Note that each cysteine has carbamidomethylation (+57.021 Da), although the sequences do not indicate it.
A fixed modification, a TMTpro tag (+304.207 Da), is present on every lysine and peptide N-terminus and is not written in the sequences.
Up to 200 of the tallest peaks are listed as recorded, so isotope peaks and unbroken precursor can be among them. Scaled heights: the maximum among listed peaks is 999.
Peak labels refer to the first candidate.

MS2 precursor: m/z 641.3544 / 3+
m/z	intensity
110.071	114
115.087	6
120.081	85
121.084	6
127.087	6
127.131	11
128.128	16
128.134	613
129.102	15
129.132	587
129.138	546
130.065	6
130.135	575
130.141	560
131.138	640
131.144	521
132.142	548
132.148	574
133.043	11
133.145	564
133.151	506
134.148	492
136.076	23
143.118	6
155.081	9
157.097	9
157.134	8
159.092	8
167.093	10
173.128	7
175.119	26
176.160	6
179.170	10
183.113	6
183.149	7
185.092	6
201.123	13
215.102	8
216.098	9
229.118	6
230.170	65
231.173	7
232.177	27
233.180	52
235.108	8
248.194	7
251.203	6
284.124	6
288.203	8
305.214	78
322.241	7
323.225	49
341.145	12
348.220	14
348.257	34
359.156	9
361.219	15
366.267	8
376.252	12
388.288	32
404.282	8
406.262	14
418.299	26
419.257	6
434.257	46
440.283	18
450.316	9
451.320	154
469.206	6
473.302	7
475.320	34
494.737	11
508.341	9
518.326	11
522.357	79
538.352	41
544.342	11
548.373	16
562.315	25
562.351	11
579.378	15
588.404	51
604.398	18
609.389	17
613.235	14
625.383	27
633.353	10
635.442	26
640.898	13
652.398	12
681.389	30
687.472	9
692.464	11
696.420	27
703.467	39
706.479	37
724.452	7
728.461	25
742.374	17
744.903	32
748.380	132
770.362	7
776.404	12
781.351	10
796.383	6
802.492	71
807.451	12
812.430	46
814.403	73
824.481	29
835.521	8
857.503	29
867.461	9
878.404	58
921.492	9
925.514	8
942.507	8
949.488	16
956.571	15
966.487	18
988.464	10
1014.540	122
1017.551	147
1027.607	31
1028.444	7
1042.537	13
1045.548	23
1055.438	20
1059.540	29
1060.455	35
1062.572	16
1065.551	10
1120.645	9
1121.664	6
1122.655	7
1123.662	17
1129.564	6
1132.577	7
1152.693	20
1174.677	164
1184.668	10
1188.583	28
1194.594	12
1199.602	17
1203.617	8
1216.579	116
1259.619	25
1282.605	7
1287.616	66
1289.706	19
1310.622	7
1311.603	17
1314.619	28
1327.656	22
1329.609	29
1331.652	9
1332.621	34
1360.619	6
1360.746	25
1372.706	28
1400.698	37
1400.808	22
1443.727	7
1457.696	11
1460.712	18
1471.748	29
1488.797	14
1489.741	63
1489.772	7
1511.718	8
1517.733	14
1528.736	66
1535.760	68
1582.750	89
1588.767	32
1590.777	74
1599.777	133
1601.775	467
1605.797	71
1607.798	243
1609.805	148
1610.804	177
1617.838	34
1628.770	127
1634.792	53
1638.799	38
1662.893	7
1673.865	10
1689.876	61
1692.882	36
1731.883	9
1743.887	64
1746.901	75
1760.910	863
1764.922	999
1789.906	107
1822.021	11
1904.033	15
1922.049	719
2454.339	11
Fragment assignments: 1922.049: parent | 131.138: reporter | 128.134: reporter | 129.132: reporter | 130.135: reporter | 132.148: reporter | 133.145: reporter | 130.141: reporter | 132.142: reporter | 129.138: reporter | 131.144: reporter | 133.151: reporter | 134.148: reporter | 1174.677: y_8 | 451.320: y_1 | 748.380: b_4 | 1216.579: b_8 | 120.081: immonium F | 522.357: y_2 | 305.214: intact tag | 1287.616: b_9 | 434.257: b_1 | 706.479: y_4 | 1400.698: b_10 | 744.903: y_11 2+ | 1027.607: y_7 | 857.503: y_5 | 1471.748: b_11 | 1188.583: a_8 | 1372.706: a_10 | 635.442: y_3 | 562.315: b_2 | 1360.746: y_10 | 1259.619: a_9 | 1289.706: y_9 | 966.487: b_6 | 128.128: reporter | 956.571: y_6 | 406.262: a_1 | 1488.797: y_11 | 127.131: reporter | 1065.551: b_7 | 633.353: b_3 | 121.084: immonium F M+1
ID: EQADFAVEALAK + a sodium ion in place of a proton (+21.982 Da) (site open) - 0.90
Precursor neutral mass: 1921.041 Da

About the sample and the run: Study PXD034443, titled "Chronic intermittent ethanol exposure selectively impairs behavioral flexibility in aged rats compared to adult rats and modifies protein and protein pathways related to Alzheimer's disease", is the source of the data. Taxon: Rattus norvegicus. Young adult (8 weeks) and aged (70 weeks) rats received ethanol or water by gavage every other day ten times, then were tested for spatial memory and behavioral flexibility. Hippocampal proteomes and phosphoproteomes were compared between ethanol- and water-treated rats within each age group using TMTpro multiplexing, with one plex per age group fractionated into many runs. The sample: material: hippocampus; time: aged (70 weeks old at start); tmt mix: ethanol gavage and water gavage rats; fraction: 20. Proteolytic enzyme: trypsin. Instrument: Q Exactive HF.